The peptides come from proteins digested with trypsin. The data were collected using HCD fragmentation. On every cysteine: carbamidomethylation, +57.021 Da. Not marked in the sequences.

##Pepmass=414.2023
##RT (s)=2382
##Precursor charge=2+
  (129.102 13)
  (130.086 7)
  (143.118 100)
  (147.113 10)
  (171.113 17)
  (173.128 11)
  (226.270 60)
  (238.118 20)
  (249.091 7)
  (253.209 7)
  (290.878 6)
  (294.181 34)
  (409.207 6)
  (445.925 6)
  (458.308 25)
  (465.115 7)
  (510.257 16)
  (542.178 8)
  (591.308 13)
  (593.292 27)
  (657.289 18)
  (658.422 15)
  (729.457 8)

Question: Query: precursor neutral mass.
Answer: The m/z less the proton mass (1.00728), all multiplied by 2, is 826.390 Da.

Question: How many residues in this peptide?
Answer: 7 amino acid residues.

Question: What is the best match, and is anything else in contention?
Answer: GLM[Oxidation]TDFK
How sure: very strong, 99%

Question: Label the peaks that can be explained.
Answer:
| m/z | ion |
|---|---|
| 129.102 | y(1)-18 |
| 130.086 | y(1)-17 |
| 143.118 | a(2) |
| 147.113 | y(1) |
| 171.113 | b(2) |
| 249.091 | int(M[Oxidation]T) |
| 294.181 | y(2) |
| 409.207 | y(3) |
| 510.257 | y(4) |
| 593.292 | y(5)-64 |
| 657.289 | y(5) |

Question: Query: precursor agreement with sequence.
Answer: The m/z should be 414.2020 in theory, so the error is +0.7 ppm.

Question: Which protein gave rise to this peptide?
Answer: formate C-acetyltransferase (pfl, Q1RS83, Chlamydomonas reinhardtii), residues 649 to 655; number of other genes with the same peptide: 1.

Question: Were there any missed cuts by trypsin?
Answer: It has none.